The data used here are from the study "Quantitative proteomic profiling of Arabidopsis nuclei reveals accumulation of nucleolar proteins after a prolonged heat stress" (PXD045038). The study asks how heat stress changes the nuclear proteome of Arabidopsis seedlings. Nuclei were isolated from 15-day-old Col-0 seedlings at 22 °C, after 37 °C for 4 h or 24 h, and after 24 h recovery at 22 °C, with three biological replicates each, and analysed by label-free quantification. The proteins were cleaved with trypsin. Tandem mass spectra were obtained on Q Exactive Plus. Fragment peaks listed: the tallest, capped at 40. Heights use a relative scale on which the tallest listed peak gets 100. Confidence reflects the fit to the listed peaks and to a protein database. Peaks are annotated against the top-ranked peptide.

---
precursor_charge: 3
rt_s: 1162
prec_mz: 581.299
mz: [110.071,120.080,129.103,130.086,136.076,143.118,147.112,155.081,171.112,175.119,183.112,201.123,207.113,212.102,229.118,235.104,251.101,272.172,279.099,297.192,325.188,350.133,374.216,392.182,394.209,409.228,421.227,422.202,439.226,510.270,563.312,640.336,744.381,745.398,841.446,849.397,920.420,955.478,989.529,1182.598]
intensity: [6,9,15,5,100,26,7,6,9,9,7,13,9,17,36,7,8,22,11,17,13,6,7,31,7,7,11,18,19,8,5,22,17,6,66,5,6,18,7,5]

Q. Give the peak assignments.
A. y1 (175.119) | y2 (272.172) | y3 (409.228) | y4 (510.270) | y6 (744.381) | y7 (841.446) | y7(2+) (421.227) | y8 (955.478) | y11 (1182.598) | y12(2+) (640.336) | b2 (229.118) | b3 (392.182) | a2 (201.123) | GL-CO internal (143.118) | PG internal (155.081) | GL internal (171.112) | NP internal (212.102) | DY-CO internal (251.101) | DY internal (279.099) | LNP internal (325.188) | DYA internal (350.133) | immonium H (110.071) | immonium Y (136.076)

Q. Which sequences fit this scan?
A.
- IDYAPGGLNPPHTHPR - almost certain, 99%

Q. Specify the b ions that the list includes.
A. b2 and b3.

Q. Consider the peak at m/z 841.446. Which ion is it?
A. Identity of m/z 841.446: y7 - the last 7 residues (PPHTHPR), charge 1+.